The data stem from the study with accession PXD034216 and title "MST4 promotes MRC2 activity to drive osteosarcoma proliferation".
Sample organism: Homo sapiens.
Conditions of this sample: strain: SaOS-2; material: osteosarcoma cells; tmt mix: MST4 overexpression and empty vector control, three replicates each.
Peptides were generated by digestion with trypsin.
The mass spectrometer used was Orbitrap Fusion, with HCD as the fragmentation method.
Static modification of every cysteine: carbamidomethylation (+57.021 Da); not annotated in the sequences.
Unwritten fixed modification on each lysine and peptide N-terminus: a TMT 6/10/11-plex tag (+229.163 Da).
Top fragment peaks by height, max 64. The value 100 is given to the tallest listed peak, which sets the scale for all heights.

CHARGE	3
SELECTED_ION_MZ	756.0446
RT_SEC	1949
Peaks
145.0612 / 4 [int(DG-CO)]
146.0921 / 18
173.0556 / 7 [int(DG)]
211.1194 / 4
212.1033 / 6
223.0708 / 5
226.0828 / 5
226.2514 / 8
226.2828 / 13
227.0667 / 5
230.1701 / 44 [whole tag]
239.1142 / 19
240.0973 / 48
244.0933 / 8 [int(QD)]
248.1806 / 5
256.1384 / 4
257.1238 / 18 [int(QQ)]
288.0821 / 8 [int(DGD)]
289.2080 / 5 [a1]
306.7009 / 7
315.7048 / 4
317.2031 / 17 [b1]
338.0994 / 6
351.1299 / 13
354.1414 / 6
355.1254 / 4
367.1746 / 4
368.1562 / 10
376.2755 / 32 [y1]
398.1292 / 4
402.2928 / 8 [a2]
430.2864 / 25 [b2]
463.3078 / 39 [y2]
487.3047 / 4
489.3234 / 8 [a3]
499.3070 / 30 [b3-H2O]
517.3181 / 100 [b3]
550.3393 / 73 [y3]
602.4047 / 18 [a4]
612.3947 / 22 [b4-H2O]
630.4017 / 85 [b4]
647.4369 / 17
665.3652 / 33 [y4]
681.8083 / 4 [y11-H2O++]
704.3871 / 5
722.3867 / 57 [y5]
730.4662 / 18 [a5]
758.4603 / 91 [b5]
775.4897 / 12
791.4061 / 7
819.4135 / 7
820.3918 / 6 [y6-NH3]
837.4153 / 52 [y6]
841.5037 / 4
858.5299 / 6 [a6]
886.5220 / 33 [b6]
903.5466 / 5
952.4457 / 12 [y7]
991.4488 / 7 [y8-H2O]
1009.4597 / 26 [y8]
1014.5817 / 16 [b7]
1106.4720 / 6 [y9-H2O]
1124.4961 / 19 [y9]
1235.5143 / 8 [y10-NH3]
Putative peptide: SLSLQQQQDGDN(+0.98)GDSSK [firm, 99%]
Molecular formula: C86[13C]8H154N24[15N]2O38; Explained intensity: 78%; Bonds covered: 16 of 16; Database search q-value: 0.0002; Protein: Ubiquitin carboxyl-terminal hydrolase 47 (USP47, Q96K76); Protein positions: 882-898; Observed mass: 2265.112 Da; Order taken from the database: none